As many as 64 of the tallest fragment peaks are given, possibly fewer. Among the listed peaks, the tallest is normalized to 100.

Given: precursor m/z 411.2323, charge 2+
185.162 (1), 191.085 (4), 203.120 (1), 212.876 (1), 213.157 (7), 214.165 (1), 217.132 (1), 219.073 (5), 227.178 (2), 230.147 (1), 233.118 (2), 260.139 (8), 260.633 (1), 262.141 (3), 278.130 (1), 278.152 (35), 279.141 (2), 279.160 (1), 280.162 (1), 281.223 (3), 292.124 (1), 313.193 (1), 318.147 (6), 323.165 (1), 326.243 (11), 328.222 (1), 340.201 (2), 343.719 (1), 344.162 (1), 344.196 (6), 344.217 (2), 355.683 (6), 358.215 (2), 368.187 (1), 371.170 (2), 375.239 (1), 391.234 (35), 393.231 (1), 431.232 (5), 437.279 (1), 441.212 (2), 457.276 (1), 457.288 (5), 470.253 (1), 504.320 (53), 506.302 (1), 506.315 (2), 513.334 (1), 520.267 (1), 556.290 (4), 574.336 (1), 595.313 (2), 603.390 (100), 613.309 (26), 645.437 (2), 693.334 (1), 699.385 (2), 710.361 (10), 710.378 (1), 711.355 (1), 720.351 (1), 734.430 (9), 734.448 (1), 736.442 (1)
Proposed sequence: SMVLIMK
Confidence: near certain, 99%
PTMs: none
Calculated monoisotopic mass: 820.4551 Da
Matched intensity: 64%
Bonds covered: 5 of 6
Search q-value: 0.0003
Source protein: Small ribosomal subunit protein uS10 (rps10, A0ABY6HK25)
Observed mass: 820.450 Da
Assigned peaks: 603.390 -> y5; 504.320 -> y4; 391.234 -> y3; 278.152 -> y2; 326.243 -> internal VLI; 734.430 -> y6; 318.147 -> b3; 431.232 -> b4; 191.085 -> a2; 358.215 -> internal LIM

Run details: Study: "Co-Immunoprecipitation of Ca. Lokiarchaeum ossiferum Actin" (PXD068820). Sample from Candidatus Lokiarchaeum ossiferum. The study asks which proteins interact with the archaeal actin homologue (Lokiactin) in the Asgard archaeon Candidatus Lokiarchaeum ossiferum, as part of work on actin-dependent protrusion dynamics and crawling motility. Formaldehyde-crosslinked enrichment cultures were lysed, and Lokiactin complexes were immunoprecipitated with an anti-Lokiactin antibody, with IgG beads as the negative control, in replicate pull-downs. Sample conditions: material: formaldehyde-crosslinked cell lysate; treatment: IgG beads (control); extract: immunoprecipitation, on-bead digest. Enzymatic digestion was performed using trypsin. The mass spectrometer was timsTOF HT.